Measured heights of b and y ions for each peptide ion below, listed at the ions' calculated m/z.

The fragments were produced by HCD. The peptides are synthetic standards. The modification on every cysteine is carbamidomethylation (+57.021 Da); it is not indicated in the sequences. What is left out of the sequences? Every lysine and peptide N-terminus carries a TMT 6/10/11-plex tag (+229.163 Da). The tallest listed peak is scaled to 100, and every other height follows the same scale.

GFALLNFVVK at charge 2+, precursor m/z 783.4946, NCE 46
287.192   37 "b1"
376.276   40 "y1"
434.260   66 "b2"
475.344   24 "y2"
505.297   100 "b3"
574.413   10 "y3"
618.381   68 "b4"
721.481   5 "y4"
731.465   29 "b5"
835.524   5 "y5"
845.508   37 "b6"
948.608   4 "y6"
992.577   8 "b7"
1091.645   2 "b8"

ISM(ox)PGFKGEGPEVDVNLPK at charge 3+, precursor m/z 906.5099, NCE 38
343.254   23 "b1"
376.276   11 "y1"
430.286   18 "b2"
473.328   100 "y2"
577.322   5 "b3"
586.413   9 "y3"
618.365   2 "b7(2+)"
700.456   10 "y4"
711.397   3 "b9(2+)"
739.908   2 "b10(2+)"
799.524   12 "y5"
852.955   2 "b12(2+)"
902.489   2 "b13(2+)"
914.551   6 "y6"
920.533   1 "y13(2+)"
960.003   2 "b14(2+)"
1013.619   2 "y7"
1066.559   1 "b16(2+)"
1071.104   4 "y16(2+)"
1239.715   2 "y9"
1296.736   2 "y10"

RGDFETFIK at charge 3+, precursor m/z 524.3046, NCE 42
193.639   3 "b1(2+)"
279.664   100 "b3(2+)"
353.198   6 "b4(2+)"
369.242   3 "y4(2+)"
376.276   88 "y1"
386.271   6 "b1"
417.719   31 "b5(2+)"
443.293   2 "b2"
468.243   16 "b6(2+)"
489.360   56 "y2"
541.777   8 "b7(2+)"
558.320   14 "b3"
598.319   2 "b8(2+)"
636.428   19 "y3"
705.388   4 "b4"
737.476   12 "y4"
834.431   8 "b5"
866.518   2 "y5"
935.478   5 "b6"
1013.587   2 "y6"
1082.547   4 "b7"
1195.631   1 "b8"